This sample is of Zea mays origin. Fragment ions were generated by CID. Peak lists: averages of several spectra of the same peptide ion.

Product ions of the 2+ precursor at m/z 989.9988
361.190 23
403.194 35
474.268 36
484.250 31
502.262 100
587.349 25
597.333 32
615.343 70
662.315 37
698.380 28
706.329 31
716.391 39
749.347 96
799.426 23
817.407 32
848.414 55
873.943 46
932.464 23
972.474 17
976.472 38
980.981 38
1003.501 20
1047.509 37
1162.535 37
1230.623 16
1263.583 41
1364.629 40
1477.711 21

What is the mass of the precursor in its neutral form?
It is 1977.983 Da, since (m/z − 1.00728) × 2 gives that value.

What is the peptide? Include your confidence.
TMLGVLTTDAQVSSDVWR 99%

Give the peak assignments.
502.262 is b5+ | 749.347 is y6+ | 615.343 is b6+ | 848.414 is y7+ | 873.943 is y16++ | 1263.583 is y11+ | 1364.629 is y12+ | 716.391 is b7+ | 976.472 is y8+ | 980.981 is prec-H2O++ | 1047.509 is y9+ | 1162.535 is y10+ | 662.315 is y5+ | 474.268 is a5+ | 403.194 is b4+ | 597.333 is b6-H2O+ | 817.407 is y15++ | 484.250 is b5-H2O+ | 698.380 is b7-H2O+ | 587.349 is a6+ | 361.190 is y2+ | 932.464 is b9+ | 799.426 is b8-H2O+ | 1477.711 is y13+ | 1003.501 is b10+ | 1230.623 is b12+

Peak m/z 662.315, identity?
Peak m/z 662.315 -> y5+: the last 5 residues (SDVWR), charge 1+.

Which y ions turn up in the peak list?
y2, y5, y6, y7, y8, y9, y10, y11, y12, y13, y15 and y16.

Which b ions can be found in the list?
b4, b5, b6, b7, b9, b10 and b12.